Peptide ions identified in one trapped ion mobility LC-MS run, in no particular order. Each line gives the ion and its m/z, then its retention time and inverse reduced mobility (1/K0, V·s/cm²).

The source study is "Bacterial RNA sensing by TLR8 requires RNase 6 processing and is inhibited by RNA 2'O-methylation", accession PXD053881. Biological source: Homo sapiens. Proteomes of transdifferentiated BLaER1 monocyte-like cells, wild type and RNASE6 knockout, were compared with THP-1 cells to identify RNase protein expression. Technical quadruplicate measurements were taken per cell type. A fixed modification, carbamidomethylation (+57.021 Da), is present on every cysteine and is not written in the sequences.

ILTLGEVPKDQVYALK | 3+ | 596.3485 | 65.2 min | 0.906
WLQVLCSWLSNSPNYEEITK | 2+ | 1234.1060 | 89.8 min | 1.303
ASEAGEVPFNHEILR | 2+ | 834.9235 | 46.3 min | 1.084
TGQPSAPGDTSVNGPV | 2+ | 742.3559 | 34.6 min | 0.974
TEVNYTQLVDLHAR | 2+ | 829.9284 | 57.2 min | 1.066
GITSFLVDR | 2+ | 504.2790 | 61.3 min | 0.826
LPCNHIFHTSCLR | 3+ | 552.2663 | 29.0 min | 0.800
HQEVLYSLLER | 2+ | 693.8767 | 58.7 min | 0.978
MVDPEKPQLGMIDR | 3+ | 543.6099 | 46.2 min | 0.837
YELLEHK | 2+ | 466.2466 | 15.7 min | 0.804
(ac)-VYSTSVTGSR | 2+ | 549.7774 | 26.2 min | 0.876
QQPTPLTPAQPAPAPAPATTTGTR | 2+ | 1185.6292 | 41.6 min | 1.256
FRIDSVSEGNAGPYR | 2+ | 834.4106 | 38.9 min | 1.048
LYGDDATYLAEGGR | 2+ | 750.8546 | 46.3 min | 1.004
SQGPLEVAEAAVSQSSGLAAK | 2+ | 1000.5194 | 79.2 min | 1.268
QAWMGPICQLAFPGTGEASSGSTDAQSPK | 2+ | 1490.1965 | 82.5 min | 1.403
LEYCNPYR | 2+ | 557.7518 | 26.8 min | 0.871
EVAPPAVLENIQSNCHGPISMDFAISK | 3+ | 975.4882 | 82.4 min | 1.035
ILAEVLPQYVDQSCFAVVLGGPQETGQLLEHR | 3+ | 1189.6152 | 88.7 min | 1.315
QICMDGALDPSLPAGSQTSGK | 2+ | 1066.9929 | 60.4 min | 1.167
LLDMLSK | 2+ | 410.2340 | 45.9 min | 0.771
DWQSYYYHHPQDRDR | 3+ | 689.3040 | 27.4 min | 0.882
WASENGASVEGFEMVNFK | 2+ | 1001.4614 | 75.6 min | 1.128
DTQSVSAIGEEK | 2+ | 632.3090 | 18.4 min | 0.913
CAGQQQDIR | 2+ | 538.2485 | 6.1 min | 0.854
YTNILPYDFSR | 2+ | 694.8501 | 69.3 min | 0.963
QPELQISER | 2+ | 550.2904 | 25.9 min | 0.868
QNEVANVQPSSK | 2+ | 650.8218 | 9.8 min | 0.902
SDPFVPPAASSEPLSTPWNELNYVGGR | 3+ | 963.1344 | 86.6 min | 0.969
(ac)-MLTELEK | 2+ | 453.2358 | 62.7 min | 0.844
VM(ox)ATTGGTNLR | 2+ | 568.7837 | 9.9 min | 0.872
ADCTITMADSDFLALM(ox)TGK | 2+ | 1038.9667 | 78.9 min | 1.181
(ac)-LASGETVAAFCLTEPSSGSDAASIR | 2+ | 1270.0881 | 79.5 min | 1.293
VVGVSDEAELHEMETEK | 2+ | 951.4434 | 42.7 min | 1.165
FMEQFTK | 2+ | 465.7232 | 33.9 min | 0.808
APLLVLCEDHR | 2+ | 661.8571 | 41.9 min | 0.969
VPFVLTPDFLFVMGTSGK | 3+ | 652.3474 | 94.7 min | 0.899
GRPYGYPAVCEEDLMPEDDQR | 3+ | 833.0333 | 56.8 min | 0.900
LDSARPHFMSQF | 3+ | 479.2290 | 47.9 min | 0.736
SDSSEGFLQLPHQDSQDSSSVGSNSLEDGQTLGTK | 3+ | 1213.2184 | 67.3 min | 1.096
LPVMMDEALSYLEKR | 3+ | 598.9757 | 86.1 min | 0.868
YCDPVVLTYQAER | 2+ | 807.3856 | 54.4 min | 1.037
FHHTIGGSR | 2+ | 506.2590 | 3.5 min | 0.810